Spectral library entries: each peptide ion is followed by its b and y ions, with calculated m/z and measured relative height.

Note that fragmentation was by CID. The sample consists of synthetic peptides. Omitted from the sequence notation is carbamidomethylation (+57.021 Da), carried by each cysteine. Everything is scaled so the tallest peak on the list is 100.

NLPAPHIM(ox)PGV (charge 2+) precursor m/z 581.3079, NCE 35
[175.11, 1] (y2), [228.13, 11] (b2), [272.16, 11] (y3), [325.19, 1] (b3), [335.17, 1] (y6++),
[383.70, 1] (y7++), [396.22, 1] (b4), [419.20, 2] (y4), [419.22, 2] (y8++), [467.74, 100] (y9++),
[493.28, 1] (b5), [494.26, 1] (b9++), [522.77, 3] (b10++), [524.29, 1] (y10++), [532.28, 1] (y5),
[630.34, 1] (b6), [669.34, 1] (y6), [743.42, 1] (b7), [766.39, 3] (y7), [837.43, 1] (y8),
[890.46, 12] (b8), [934.48, 50] (y9), [1044.53, 1] (b10), [1047.57, 1] (y10)

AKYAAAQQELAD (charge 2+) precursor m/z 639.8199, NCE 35
[200.14, 4] (b2), [205.08, 10] (y2), [318.17, 7] (y3), [363.20, 6] (b3), [434.24, 31] (b4),
[447.21, 6] (y4), [481.24, 4] (b9++), [505.28, 68] (b5), [537.78, 39] (b10++), [573.30, 100] (b11++),
[575.27, 31] (y5), [576.31, 61] (b6), [604.30, 2] (y11++), [703.33, 37] (y6), [704.37, 50] (b7),
[774.36, 36] (y7), [832.43, 17] (b8), [845.40, 25] (y8), [916.44, 8] (y9), [961.47, 23] (b9),
[1074.56, 56] (b10), [1079.50, 15] (y10), [1145.59, 1] (b11)

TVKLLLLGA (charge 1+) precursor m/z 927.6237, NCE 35
[260.16, 1] (y3), [373.24, 1] (y4), [442.30, 5] (b4), [486.33, 1] (y5), [555.39, 12] (b5),
[599.41, 2] (y6), [668.47, 31] (b6), [727.51, 6] (y7), [781.55, 100] (b7), [826.58, 1] (y8),
[838.58, 29] (b8)

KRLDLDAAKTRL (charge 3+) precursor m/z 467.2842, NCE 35
[132.10, 1] (y1), [143.11, 1] (b2++), [195.13, 1] (y3++), [257.16, 2] (b4++), [259.18, 10] (y4++),
[285.20, 1] (b2), [288.20, 2] (y2), [294.70, 13] (y5++), [313.70, 2] (b5++), [330.21, 100] (y6++),
[371.22, 16] (b6++), [387.73, 14] (y7++), [389.25, 41] (y3), [398.29, 3] (b3), [406.73, 12] (b7++),
[442.25, 6] (b8++), [444.27, 30] (y8++), [501.78, 2] (y9++), [506.30, 6] (b9++), [513.31, 29] (b4),
[517.35, 40] (y4), [556.82, 1] (b10++), [558.32, 6] (y10++), [588.38, 20] (y5), [626.40, 7] (b5),
[636.38, 3] (y11++), [659.42, 10] (y6), [741.43, 45] (b6), [774.45, 2] (y7), [812.46, 7] (b7),
[883.50, 9] (b8), [887.53, 1] (y8), [1002.56, 1] (y9), [1112.64, 1] (b10), [1115.64, 1] (y10)

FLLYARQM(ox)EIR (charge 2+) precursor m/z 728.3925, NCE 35
[261.16, 10] (b2), [288.20, 100] (y2), [374.24, 7] (b3), [417.25, 4] (y3), [460.24, 3] (y7++),
[537.31, 2] (b4), [541.77, 2] (y8++), [564.28, 4] (y4), [584.79, 4] (b9++), [598.32, 3] (y9++),
[608.34, 3] (b5), [641.34, 2] (b10++), [654.86, 5] (y10++), [692.34, 13] (y5), [764.45, 11] (b6),
[848.44, 1] (y6), [892.50, 5] (b7), [919.48, 1] (y7), [1039.54, 4] (b8), [1082.54, 1] (y8),
[1168.58, 96] (b9), [1195.63, 1] (y9), [1281.67, 19] (b10), [1308.71, 1] (y10)

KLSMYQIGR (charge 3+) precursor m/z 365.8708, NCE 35
[165.11, 1] (b3++), [173.12, 7] (y3++), [175.12, 2] (y1), [230.63, 1] (b4++), [232.14, 50] (y2),
[237.15, 15] (y4++), [242.19, 5] (b2), [312.16, 22] (b5++), [318.68, 8] (y5++), [329.22, 5] (b3),
[345.22, 100] (y3), [376.19, 70] (b6++), [384.20, 2] (y6++), [427.71, 5] (y7++), [432.74, 31] (b7++),
[460.26, 53] (b4), [461.25, 14] (b8++), [473.28, 37] (y4), [484.26, 3] (y8++), [623.32, 28] (b5),
[636.35, 2] (y5), [751.38, 19] (b6), [767.39, 1] (y6), [854.42, 1] (y7)

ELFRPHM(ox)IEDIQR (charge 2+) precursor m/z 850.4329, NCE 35
[243.13, 1] (b2), [303.18, 2] (y2), [387.21, 2] (y6++), [390.20, 2] (b3), [416.26, 100] (y3),
[464.23, 1] (b7++), [520.77, 1] (b8++), [529.26, 5] (y8++), [531.29, 32] (y4), [546.30, 21] (b4),
[577.78, 9] (y9++), [585.29, 7] (b9++), [642.81, 18] (b10++), [643.36, 11] (b5), [660.33, 4] (y5),
[699.35, 5] (b11++), [729.37, 7] (y11++), [763.38, 12] (b12++), [773.42, 7] (y6), [780.42, 8] (b6),
[785.91, 29] (y12++), [920.45, 1] (y7), [927.45, 2] (b7), [1040.53, 1] (b8), [1057.51, 4] (y8),
[1154.56, 23] (y9), [1169.58, 19] (b9), [1284.60, 84] (b10), [1397.69, 4] (b11), [1457.73, 1] (y11),
[1525.75, 19] (b12), [1570.82, 1] (y12)

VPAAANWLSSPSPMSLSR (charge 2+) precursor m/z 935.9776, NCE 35
[262.15, 1] (y2), [268.17, 1] (b3), [339.20, 2] (b4), [375.24, 1] (y3), [410.24, 4] (b5),
[462.27, 6] (y4), [481.24, 1] (y9++), [524.28, 6] (b6), [581.30, 1] (y11++), [593.31, 3] (y5),
[674.34, 1] (y12++), [690.36, 21] (y6), [710.36, 10] (b7), [731.36, 1] (y13++), [777.39, 5] (y7),
[802.40, 2] (y15++), [823.45, 17] (b8), [837.92, 1] (y16++), [874.45, 100] (y8), [886.44, 23] (y17++),
[910.48, 6] (b9), [961.48, 68] (y9), [997.51, 8] (b10), [1048.51, 97] (y10), [1094.56, 1] (b11),
[1161.59, 64] (y11), [1181.59, 5] (b12), [1278.65, 1] (b13), [1347.67, 26] (y12), [1409.69, 3] (b14),
[1461.72, 21] (y13), [1496.72, 2] (b15), [1532.75, 11] (y14), [1603.79, 5] (y15), [1609.80, 3] (b16),
[1674.83, 5] (y16), [1696.84, 2] (b17), [1771.88, 1] (y17)

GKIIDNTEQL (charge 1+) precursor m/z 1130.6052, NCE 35
[389.20, 1] (y3), [412.29, 7] (b4), [490.25, 1] (y4), [527.32, 45] (b5), [604.29, 8] (y5),
[641.36, 14] (b6), [719.32, 4] (y6), [742.41, 18] (b7), [832.40, 10] (y7), [871.45, 50] (b8),
[945.49, 8] (y8), [999.51, 100] (b9), [1073.58, 1] (y9)

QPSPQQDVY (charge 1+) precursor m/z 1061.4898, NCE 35
[313.15, 13] (b3), [410.20, 10] (b4), [524.24, 10] (y4), [538.26, 15] (b5), [652.29, 1] (y5),
[666.32, 4] (b6), [749.35, 100] (y6), [781.35, 6] (b7), [836.38, 43] (y7), [880.42, 31] (b8),
[933.43, 7] (y8)